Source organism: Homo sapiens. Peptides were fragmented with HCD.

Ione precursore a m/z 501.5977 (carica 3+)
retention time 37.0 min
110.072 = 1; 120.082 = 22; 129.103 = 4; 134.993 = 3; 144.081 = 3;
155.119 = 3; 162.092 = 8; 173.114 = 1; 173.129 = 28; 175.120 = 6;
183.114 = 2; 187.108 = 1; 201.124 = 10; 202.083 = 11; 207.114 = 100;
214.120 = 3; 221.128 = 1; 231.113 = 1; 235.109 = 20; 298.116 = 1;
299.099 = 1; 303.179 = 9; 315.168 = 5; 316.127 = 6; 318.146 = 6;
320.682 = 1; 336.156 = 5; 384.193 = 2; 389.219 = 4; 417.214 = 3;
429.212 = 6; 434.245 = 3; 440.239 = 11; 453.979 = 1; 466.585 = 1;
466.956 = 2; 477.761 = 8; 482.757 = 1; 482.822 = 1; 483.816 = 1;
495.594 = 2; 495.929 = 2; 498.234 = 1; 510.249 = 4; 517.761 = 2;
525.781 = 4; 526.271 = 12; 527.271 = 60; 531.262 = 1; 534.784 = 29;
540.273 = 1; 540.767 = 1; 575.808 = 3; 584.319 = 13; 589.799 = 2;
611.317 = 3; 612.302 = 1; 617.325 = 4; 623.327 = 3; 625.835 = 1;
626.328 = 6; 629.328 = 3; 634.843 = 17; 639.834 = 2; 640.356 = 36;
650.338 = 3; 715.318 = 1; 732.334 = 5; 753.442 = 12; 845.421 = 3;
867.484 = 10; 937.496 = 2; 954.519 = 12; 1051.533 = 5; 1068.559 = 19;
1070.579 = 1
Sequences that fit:
1. SFTVNSNLISHQR, confident
Modified residues: none; Chemical formula: C64H103N21O21; Explained intensity: 89%; Backbone bonds with an ion: 11 of 12; Taxon: Homo sapiens; Order taken from the database: S1-F2
Marked peaks: 175.120 is y1, 303.179 is y2, 440.239 is y3, 527.271 is y4, 640.356 is y5, 320.682 is y5 2+, 753.442 is y6, 867.484 is y7, 434.245 is y7 2+, 954.519 is y8, 477.761 is y8 2+, 1068.559 is y9, 534.784 is y9 2+, 584.319 is y10 2+, 634.843 is y11 2+, 235.109 is b2, 336.156 is b3, 510.249 is y4-NH3, 623.327 is y5-NH3, 937.496 is y8-NH3, 1051.533 is y9-NH3, 525.781 is y9-H2O 2+, 526.271 is y9-NH3 2+, 575.808 is y10-NH3 2+, 625.835 is y11-H2O 2+, 626.328 is y11-NH3 2+, 318.146 is b3-H2O, 417.214 is b4-H2O, 531.262 is b5-H2O, 732.334 is b7-H2O, 845.421 is b8-H2O, 207.114 is a2, 495.594 is precursor-H2O 3+, 173.129 is int TV-CO, 183.114 is int TV-H2O, 201.124 is int TV, 202.083 is int NS, 214.120 is int VN, 298.116 is int NSN-H2O, 315.168 is int TVN, 316.127 is int NSN, 429.212 is int NSNL, 110.072 is imm. H, 120.082 is imm. F, 495.929 is precursor-H2O 3+ iso1